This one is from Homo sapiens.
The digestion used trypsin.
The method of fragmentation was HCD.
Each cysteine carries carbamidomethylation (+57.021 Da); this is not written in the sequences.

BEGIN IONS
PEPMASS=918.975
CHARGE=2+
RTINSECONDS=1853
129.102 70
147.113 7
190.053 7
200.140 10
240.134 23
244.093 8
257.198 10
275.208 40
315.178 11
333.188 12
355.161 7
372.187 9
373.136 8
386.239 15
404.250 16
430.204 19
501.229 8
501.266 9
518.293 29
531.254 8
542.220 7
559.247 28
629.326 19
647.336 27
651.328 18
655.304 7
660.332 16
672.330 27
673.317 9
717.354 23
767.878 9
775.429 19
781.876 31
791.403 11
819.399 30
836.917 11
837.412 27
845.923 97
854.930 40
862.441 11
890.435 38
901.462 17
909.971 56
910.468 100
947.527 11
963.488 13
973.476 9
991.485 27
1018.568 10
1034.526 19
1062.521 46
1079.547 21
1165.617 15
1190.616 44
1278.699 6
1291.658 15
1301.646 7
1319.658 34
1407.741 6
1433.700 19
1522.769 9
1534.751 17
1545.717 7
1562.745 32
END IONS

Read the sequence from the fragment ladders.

Charge 2+ and m/z 918.975 put the neutral mass of the precursor at 1835.935 Da.

y series, reading in from the C-terminus, initial value water plus a proton (19.018):
y1 147.113: +128.095 = K
y2 275.208: +128.095 = K
y3 404.250: +129.042 = E
y4 518.293: +114.043 = N
y5 647.336: +129.043 = E
y6 775.429: +128.093 = K
y? 1165.617: +390.188 = a gap, not read here
y? 1278.699: +113.082 = L/I
y? 1407.741: +129.042 = E
y? 1522.769: +115.028 = D
Beyond the last y ion, up to the whole peptide (MH+): 314.17 = a mass that would fit K + W

b ladder, read from the N-terminal end, beginning with a proton (1.007):
b? 315.178: +314.171 = a mass that would fit K + W
b? 430.204: +115.026 = D
b? 559.247: +129.043 = E
b? 672.330: +113.083 = L/I
b? 819.399: +147.069 = F
b? 890.435: +71.036 = A
b? 991.485: +101.050 = T
b? 1062.521: +71.036 = A
b? 1190.616: +128.095 = K
b? 1319.658: +129.042 = E
b? 1433.700: +114.042 = N
b? 1562.745: +129.045 = E
How far from the last b ion to MH+ minus water? 256.19 = a gap consistent with K + K

What the steps support is <314.171>DELFATAKENEKK; they leave the rest open. Any L could be I.

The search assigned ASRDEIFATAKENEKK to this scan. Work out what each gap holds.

314.171 = ASR (calculated 314.170)
Calculated mass 1835.938 Da; observed 1835.935 Da.

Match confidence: 99%
Peak labels: y1 at 147.113 | y2 at 275.208 | y3 at 404.250 | y4 at 518.293 | y5 at 647.336 | y6 at 775.429 | y10 at 1165.617 | y11 at 1278.699 | y12 at 1407.741 | y13 at 1522.769 | b3 at 315.178 | b4 at 430.204 | b5 at 559.247 | b6 at 672.330 | b7 at 819.399 | b8 at 890.435 | b9 at 991.485 | b10 at 1062.521 | b11 at 1190.616 | b12 at 1319.658 | b12(2+) at 660.332 | b13 at 1433.700 | b13(2+) at 717.354 | b14 at 1562.745 | b14(2+) at 781.876 | b15(2+) at 845.923 | y1-18 at 129.102 | y2-18 at 257.198 | y3-18 at 386.239 | y4-17 at 501.266 | y5-18 at 629.326 | b5-17 at 542.220 | b6-17 at 655.304 | b9-18 at 973.476 | b12-18 at 1301.646 | b12-18(2+) at 651.328 | b14-17 at 1545.717 | b15-18(2+) at 836.917 | b15-17(2+) at 837.412 | a5 at 531.254 | a7 at 791.403 | a8 at 862.441 | a9 at 963.488 | a10 at 1034.526 | a12 at 1291.658 | a14 at 1534.751 | precursor-18(2+) at 909.971 | precursor-17(2+) at 910.468 | int. AK at 200.140 | int. EN at 244.093 | int. KEN at 372.187 | int. ENE at 373.136 | int. KENE at 501.229